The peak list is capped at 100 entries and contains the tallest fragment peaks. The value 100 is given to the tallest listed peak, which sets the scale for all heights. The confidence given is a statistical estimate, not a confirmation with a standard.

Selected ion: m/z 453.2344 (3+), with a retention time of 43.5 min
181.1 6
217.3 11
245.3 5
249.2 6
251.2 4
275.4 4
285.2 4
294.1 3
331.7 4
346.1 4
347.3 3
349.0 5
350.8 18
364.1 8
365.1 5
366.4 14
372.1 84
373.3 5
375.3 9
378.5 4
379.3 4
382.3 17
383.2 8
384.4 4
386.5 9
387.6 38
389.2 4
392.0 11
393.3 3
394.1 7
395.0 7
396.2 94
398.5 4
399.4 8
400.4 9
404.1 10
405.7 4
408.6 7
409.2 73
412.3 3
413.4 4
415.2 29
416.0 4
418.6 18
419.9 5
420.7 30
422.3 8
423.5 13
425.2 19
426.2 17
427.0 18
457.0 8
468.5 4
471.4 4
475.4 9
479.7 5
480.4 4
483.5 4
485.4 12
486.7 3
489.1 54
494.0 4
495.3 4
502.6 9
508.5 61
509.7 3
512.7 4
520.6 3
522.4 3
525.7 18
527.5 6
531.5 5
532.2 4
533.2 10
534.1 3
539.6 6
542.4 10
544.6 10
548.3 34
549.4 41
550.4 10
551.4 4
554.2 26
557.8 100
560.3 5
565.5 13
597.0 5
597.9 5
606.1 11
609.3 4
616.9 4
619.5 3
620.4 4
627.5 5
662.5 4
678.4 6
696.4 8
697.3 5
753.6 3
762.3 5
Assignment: DEHINSLVRKM[Oxidation]
Match probability: 0.99
Calculated mass: 1356.6820 Da
Intensity explained: 38%
Organism: Schizosaccharomyces pombe
Explained peaks: 557.8 y9²⁺, 396.2 b7-H2O²⁺, 372.1 y9³⁺, 489.1 y8²⁺, 549.4 y4, 415.2 y10³⁺, 382.3 b3, 550.4 y4 M+1, 533.2 b9²⁺, 375.3 y6²⁺, 696.4 b6, 364.1 b3-H2O, 697.3 b6 M+1, 495.3 b4, 662.5 y5, 609.3 b5, 294.1 y2

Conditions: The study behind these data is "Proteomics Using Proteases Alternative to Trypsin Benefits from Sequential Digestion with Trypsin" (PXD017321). Sample source (organism): Schizosaccharomyces pombe OY26. The sample: strain: oy26; material: whole cell lysate; extract: in-gel digest with AspN. Protein cleavage by Asp-N. Instrument = LTQ Orbitrap Elite; fragmentation = CID. Fragment masses are of low resolution, good to about 0.5 m/z.